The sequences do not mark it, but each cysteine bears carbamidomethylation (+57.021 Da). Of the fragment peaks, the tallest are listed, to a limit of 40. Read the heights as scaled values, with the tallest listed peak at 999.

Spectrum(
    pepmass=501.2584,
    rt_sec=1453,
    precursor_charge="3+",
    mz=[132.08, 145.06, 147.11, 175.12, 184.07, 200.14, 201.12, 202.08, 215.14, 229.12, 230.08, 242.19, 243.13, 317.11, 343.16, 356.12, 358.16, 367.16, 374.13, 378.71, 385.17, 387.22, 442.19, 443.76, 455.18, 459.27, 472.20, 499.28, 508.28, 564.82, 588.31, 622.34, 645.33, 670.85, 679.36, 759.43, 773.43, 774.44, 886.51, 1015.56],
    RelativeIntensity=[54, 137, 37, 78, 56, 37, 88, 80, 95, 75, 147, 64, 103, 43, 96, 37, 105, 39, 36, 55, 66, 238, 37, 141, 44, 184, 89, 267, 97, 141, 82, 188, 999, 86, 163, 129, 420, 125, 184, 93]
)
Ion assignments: 175.12 y1, 459.27 y4, 588.31 y5, 645.33 y6, 773.43 y7, 387.22 y7++, 886.51 y8, 443.76 y8++, 1015.56 y9, 508.28 y9++, 564.82 y10++, 622.34 y11++, 679.36 y12++, 145.06 b2, 374.13 b4, 378.71 y7-NH3++, 499.28 y9-H2O++, 670.85 y12-NH3++, 356.12 b4-H2O, 184.07 int. SN-H2O, 201.12 int. DL-CO, 202.08 int. SN, 215.14 int. LE-CO, 229.12 int. DL, 230.08 int. ND, 242.19 int. IK, 243.13 int. LE, 317.11 int. SND, 343.16 int. NDL, 358.16 int. DLE, 472.20 int. NDLE
Potential peptides:
  GSNDLEIKGEGNIR (99%)
Modifications: none; Calculated monoisotopic mass: 1500.7532 Da; Intensity explained: 89%; Bonds covered: 10 of 13; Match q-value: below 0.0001; Protein match: Collagen alpha-2(V) chain (Col5a2, Q3U962); Species: Mus musculus; Residues the ladder does not order: G1-S2, G11-I13

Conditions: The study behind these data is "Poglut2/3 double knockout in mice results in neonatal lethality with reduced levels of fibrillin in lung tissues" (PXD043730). Organism of origin: Mus musculus. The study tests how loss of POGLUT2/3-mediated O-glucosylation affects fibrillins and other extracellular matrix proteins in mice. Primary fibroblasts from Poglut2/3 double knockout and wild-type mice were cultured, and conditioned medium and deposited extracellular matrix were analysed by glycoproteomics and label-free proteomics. Proteolysis was carried out with trypsin. Instrument and fragmentation method: Q Exactive, HCD.